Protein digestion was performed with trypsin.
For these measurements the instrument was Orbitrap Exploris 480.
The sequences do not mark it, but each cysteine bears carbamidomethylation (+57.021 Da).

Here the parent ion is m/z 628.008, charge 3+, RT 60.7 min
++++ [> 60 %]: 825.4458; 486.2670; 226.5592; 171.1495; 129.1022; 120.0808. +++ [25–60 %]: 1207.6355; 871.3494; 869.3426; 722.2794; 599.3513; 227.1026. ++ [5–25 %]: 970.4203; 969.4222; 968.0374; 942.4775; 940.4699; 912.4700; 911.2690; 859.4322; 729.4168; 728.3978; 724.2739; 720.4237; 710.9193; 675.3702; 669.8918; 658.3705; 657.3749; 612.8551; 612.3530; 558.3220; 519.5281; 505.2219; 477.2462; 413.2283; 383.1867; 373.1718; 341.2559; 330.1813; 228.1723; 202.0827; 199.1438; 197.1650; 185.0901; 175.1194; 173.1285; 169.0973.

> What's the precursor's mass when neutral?
Result 1881.002 Da; calc: (m/z − 1.00728) × 3.

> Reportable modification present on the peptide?
Nope.

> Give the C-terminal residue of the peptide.
Arginine [R].

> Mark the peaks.
  120.0808 immonium F
  169.0973 int PA
  171.1495 a_2
  175.1194 y_1
  199.1438 b_2
  202.0827 int SN
  227.1026 int PE
  383.1867 b_4-17
  413.2283 y_7^2
  477.2462 int SNKF
  486.2670 y_4
  599.3513 y_5
  657.3749 b_6-18
  675.3702 b_6
  728.3978 y_6
  825.4458 y_7
  940.4699 y_8
  1207.6355 y_11

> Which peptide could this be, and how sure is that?
VVSNKFPAVDPELPVDR
Match confidence: 99%
Could also be: none found

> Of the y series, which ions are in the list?
y1, y4, y5, y6, y7, y8 and y11.

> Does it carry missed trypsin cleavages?
The enzyme failed to cut after K5, giving a count of 1.

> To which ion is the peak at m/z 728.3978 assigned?
m/z 728.3978 represents y_6, namely the last 6 residues (ELPVDR), charge 1+.